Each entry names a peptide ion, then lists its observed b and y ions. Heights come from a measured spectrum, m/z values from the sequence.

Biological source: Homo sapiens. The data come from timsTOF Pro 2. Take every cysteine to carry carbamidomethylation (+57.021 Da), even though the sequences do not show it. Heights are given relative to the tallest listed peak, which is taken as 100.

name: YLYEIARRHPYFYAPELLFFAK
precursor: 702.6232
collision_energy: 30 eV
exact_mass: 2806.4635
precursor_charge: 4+
mz_array: [277.155, 365.218, 482.779, 512.287, 625.371, 731.883, 738.455, 805.417, 867.497, 886.949, 909.483, 922.468, 964.550, 1035.515, 1092.057, 1148.599, 1198.651]
intensity_array: [13, 13, 88, 38, 100, 28, 27, 43, 43, 28, 24, 27, 46, 28, 36, 19, 26]
annotation: ["b2", "y3", "y8++", "y4", "y5", "b11++", "y6", "b12++", "y7", "b13++", "b7", "b14++", "y8", "b16++", "b17++", "b18++", "y10"]

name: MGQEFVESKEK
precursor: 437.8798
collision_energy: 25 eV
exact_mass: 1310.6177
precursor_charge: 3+
mz_array: [433.735, 491.282, 562.285, 590.796, 593.239, 620.325, 692.307, 719.393, 866.462, 995.504]
intensity_array: [73, 100, 92, 76, 56, 85, 58, 59, 66, 13]
annotation: ["y7++", "y4", "y9++", "y10++", "b5", "y5", "b6", "y6", "y7", "y8"]

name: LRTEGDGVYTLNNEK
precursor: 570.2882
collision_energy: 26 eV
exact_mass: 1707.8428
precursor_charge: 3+
mz_array: [359.690, 365.180, 390.198, 441.222, 500.283, 504.241, 546.770, 557.304, 576.780, 605.291, 617.325, 672.331, 718.373, 729.353, 828.421, 881.436, 980.505, 991.484, 1092.532]
intensity_array: [42, 52, 48, 83, 16, 88, 52, 35, 31, 72, 38, 12, 91, 100, 91, 40, 22, 25, 6]
annotation: ["y6++", "b7++", "y3", "y7++", "b4", "y4", "b10++", "b5", "y10++", "y11++", "y5", "b6", "y6", "b7", "b8", "y7", "y8", "b9", "b10"]

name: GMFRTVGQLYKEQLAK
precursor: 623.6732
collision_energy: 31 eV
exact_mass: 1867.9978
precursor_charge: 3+
mz_array: [218.150, 331.234, 346.681, 358.719, 375.192, 440.250, 492.239, 495.763, 496.792, 577.295, 588.335, 589.332, 593.286, 692.355, 705.864, 716.430, 749.376, 769.893, 826.435, 840.975, 861.953, 877.435, 879.493, 990.519, 992.578, 1120.636, 1153.582, 1177.658]
intensity_array: [44, 22, 30, 44, 35, 100, 13, 39, 30, 32, 11, 37, 14, 31, 40, 33, 22, 27, 36, 47, 28, 54, 32, 56, 7, 16, 12, 13]
annotation: ["y2", "y3", "b6++", "y6++", "b7++", "y7++", "b4", "b9++", "y8++", "b10++", "y5", "y10++", "b5", "b6", "b12++", "y6", "b7", "b13++", "b14++", "y14++", "b15++", "b8", "y7", "b9", "y8", "y9", "b10", "y10"]

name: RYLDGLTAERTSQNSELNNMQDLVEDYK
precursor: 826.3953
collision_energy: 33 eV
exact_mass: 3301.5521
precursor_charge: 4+
mz_array: [425.203, 505.245, 548.283, 554.246, 570.766, 588.312, 627.787, 638.836, 653.314, 682.352, 684.809, 718.388, 741.351, 746.381, 766.398, 803.403, 819.436, 846.919, 881.425, 890.473, 911.440, 967.982, 1009.484, 1025.003, 1082.025, 1140.524, 1142.529, 1147.545, 1254.567, 1269.088, 1368.610]
intensity_array: [22, 31, 26, 35, 46, 24, 37, 38, 100, 29, 10, 24, 34, 17, 23, 38, 20, 18, 32, 11, 34, 46, 20, 50, 32, 11, 29, 13, 21, 14, 23]
annotation: ["y3", "y8++", "b4", "y4", "y9++", "b10++", "y10++", "b11++", "y5", "b12++", "y11++", "b6", "y12++", "b13++", "y6", "b14++", "b7", "b15++", "y7", "b8", "b16++", "b17++", "y8", "b18++", "b19++", "y9", "y19++", "b20++", "y10", "b22++", "y11"]

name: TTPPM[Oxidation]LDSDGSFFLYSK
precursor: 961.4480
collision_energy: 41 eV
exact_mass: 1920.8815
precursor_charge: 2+
mz_array: [397.208, 510.292, 657.328, 657.361, 948.483, 1150.542, 1265.535, 1265.568]
intensity_array: [88, 100, 79, 84, 88, 27, 42, 14]
annotation: ["y3", "y4", "b6", "y5", "y8", "y10", "b12", "y11"]

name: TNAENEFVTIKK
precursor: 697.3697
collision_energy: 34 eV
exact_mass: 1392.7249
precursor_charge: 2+
mz_array: [216.098, 275.208, 287.135, 388.292, 416.178, 489.340, 530.221, 588.408, 659.263, 735.476, 806.332, 864.519, 905.400, 978.562, 1006.448, 1107.604, 1119.532, 1178.642, 1292.684]
intensity_array: [21, 14, 16, 15, 46, 71, 15, 51, 23, 72, 18, 39, 8, 100, 17, 42, 2, 39, 11]
annotation: ["b2", "y2", "b3", "y3", "b4", "y4", "b5", "y5", "b6", "y6", "b7", "y7", "b8", "y8", "b9", "y9", "b10", "y10", "y11"]

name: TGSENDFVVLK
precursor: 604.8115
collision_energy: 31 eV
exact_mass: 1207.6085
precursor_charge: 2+
mz_array: [359.265, 375.151, 604.221, 605.402, 720.429, 834.472, 850.358, 949.426, 963.515, 1050.547, 1062.510, 1107.568]
intensity_array: [92, 79, 33, 63, 100, 60, 81, 73, 79, 29, 48, 75]
annotation: ["y3", "b4", "b6", "y5", "y6", "y7", "b8", "b9", "y8", "y9", "b10", "y10"]

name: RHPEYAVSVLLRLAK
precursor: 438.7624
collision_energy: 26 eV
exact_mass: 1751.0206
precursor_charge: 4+
mz_array: [406.789, 520.263, 520.270, 600.419, 683.326, 713.503, 754.363, 812.572, 899.604, 940.464, 998.672]
intensity_array: [100, 38, 88, 44, 36, 82, 41, 49, 84, 66, 67]
annotation: ["y7++", "b4", "b9++", "y5", "b5", "y6", "b6", "y7", "y8", "b8", "y9"]

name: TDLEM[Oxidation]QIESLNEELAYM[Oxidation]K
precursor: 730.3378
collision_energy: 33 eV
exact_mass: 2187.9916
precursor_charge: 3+
mz_array: [457.212, 459.209, 507.234, 528.249, 606.244, 641.333, 734.303, 770.375, 847.387, 899.418, 976.429, 986.966, 1013.461, 1063.461, 1126.545, 1176.545, 1290.588]
intensity_array: [79, 91, 69, 42, 100, 30, 66, 47, 23, 57, 35, 77, 37, 13, 22, 57, 8]
annotation: ["y3", "b4", "y8++", "y4", "b5", "y5", "b6", "y6", "b7", "y7", "b8", "y16++", "y8", "b9", "y9", "b10", "b11"]

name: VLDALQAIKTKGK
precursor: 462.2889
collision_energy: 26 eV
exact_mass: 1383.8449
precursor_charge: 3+
mz_array: [328.187, 332.229, 399.224, 433.277, 437.279, 476.795, 493.821, 527.319, 529.340, 561.372, 586.854, 640.366, 643.396, 674.456, 711.404, 745.493, 824.488, 873.552, 986.636, 1057.673, 1172.700]
intensity_array: [6, 5, 3, 7, 10, 5, 9, 3, 17, 11, 100, 1, 27, 8, 4, 5, 3, 14, 6, 4, 3]
annotation: ["b3", "y3", "b4", "y4", "y8++", "b9++", "y9++", "b10++", "y10++", "y5", "y11++", "b6", "y12++", "y6", "b7", "y7", "b8", "y8", "y9", "y10", "y11"]

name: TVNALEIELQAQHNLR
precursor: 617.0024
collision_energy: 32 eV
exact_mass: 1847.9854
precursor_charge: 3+
mz_array: [386.203, 539.305, 554.797, 628.330, 667.363, 675.860, 724.381, 732.402, 738.401, 767.920, 781.402, 824.942, 866.459, 874.476, 979.543, 1108.586, 1182.636, 1221.670, 1463.797]
intensity_array: [70, 43, 60, 43, 58, 9, 21, 51, 31, 52, 9, 100, 10, 40, 39, 24, 49, 9, 31]
annotation: ["b4", "y4", "y9++", "b6", "y5", "y11++", "b13++", "y12++", "y6", "y13++", "b14++", "y14++", "y7", "y15++", "y8", "y9", "b11", "y10", "y12"]